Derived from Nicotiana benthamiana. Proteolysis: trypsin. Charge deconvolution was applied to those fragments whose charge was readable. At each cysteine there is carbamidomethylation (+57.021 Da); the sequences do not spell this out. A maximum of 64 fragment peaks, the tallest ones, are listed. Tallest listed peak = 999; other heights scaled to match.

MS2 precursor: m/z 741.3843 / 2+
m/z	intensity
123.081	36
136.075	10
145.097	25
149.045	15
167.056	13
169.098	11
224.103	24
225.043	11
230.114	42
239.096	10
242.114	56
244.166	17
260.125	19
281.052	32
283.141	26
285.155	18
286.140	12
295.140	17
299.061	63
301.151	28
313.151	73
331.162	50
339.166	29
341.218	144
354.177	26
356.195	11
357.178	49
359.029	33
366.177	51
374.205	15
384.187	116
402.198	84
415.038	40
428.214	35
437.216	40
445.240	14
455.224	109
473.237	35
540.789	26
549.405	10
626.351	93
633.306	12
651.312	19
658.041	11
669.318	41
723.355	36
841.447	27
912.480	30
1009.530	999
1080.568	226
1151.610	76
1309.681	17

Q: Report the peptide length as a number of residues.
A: A total of 16 residues.

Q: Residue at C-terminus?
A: Lysine, written K.

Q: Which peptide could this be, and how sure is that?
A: ATSAAAPASQPSTPPK
Conf.: 0.99

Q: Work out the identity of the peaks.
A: 145.097 is a2; 169.098 is AP internal; 230.114 is SAA internal; 242.114 is b3-H2O; 244.166 is y2; 260.125 is b3; 286.140 is PST internal; 301.151 is SAAA internal; 313.151 is b4-H2O; 331.162 is b4; 341.218 is y3; 374.205 is a5; 384.187 is b5-H2O; 402.198 is b5; 445.240 is a6; 455.224 is b6-H2O; 473.237 is b6; 540.789 is y11++; 626.351 is y6; 841.447 is y8; 912.480 is y9; 1009.530 is y10; 1080.568 is y11; 1151.610 is y12; 1309.681 is y14

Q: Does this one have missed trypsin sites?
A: No missed cleavages.